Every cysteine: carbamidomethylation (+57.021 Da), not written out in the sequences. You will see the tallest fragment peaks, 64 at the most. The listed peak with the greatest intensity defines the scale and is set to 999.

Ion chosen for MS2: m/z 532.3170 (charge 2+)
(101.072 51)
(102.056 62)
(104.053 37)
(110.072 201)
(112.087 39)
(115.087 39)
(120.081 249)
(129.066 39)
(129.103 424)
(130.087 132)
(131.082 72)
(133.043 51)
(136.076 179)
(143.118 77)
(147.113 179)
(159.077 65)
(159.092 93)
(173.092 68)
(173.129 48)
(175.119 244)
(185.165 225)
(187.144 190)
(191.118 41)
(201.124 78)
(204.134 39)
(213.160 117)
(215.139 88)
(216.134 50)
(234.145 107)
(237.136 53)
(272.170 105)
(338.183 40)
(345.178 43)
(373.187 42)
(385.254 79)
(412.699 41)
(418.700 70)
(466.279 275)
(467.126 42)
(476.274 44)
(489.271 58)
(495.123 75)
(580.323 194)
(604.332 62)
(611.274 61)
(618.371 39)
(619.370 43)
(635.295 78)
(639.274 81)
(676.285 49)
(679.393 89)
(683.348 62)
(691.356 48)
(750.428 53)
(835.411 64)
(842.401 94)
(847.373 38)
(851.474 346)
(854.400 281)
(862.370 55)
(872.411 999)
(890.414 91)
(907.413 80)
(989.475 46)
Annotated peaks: R-NH3 immonium at 112.087 | y(1) at 175.119 | a(2) at 185.165 | b(2) at 213.160 | y(2) at 272.170 | y(4) at 466.279 | y(5) at 580.323 | y(6) at 679.393 | y(7) at 750.428 | y(8) at 851.474
Best match: LVTAVNPPPR
Estimated confidence: 99%
Modified residues: none | Precursor mass error: +0.8 ppm | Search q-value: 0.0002 | Taxon: Trypanosoma brucei | Precursor neutral mass: 1062.619 Da

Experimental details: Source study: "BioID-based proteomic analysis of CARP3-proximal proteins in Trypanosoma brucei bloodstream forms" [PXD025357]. The biological material was derived from Trypanosoma brucei. Recorded for this sample: material: cells; time: bloodstream form. Digestion of the proteins employed trypsin. Mass spectrometer: Q Exactive. Peaks come from MaxQuant's processed lists, in which most multiply charged fragments are given as 1+.